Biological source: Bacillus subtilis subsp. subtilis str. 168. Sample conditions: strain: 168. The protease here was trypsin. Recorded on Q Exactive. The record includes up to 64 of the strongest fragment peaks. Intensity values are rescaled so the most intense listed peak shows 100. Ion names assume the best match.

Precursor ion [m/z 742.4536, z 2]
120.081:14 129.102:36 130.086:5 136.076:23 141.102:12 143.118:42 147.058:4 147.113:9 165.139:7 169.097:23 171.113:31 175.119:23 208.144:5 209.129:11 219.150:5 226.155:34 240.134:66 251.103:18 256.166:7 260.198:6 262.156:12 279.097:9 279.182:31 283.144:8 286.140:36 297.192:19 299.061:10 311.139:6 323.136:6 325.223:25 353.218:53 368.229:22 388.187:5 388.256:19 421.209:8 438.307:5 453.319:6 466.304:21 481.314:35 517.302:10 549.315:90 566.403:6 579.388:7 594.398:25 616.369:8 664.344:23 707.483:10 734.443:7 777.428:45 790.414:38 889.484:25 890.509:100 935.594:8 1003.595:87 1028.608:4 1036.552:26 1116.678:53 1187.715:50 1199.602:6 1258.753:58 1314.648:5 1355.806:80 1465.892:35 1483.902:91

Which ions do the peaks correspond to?
120.081 imm F, 141.102 int(PA-CO), 143.118 int(GL-CO), 169.097 int(PA), 171.113 int(GL), 175.119 y_1, 208.144 b_2-H2O, 209.129 b_2-NH3, 226.155 b_2, 240.134 int(PAA), 256.166 int(AAL), 279.182 b_3-H2O, 286.140 int(LDG), 297.192 b_3, 353.218 int(PAAL), 368.229 b_4, 453.319 a_5, 466.304 int(PAALI), 481.314 b_5, 549.315 y_5, 566.403 a_6, 579.388 int(PAALII), 594.398 b_6, 664.344 y_6, 707.483 b_7, 777.428 y_7, 890.509 y_8, 935.594 b_9, 1003.595 y_9, 1116.678 y_10, 1187.715 y_11, 1258.753 y_12, 1355.806 y_13, 1483.902 precursor

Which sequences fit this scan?
1) KPAALIILDGFGLR (confidence 99%)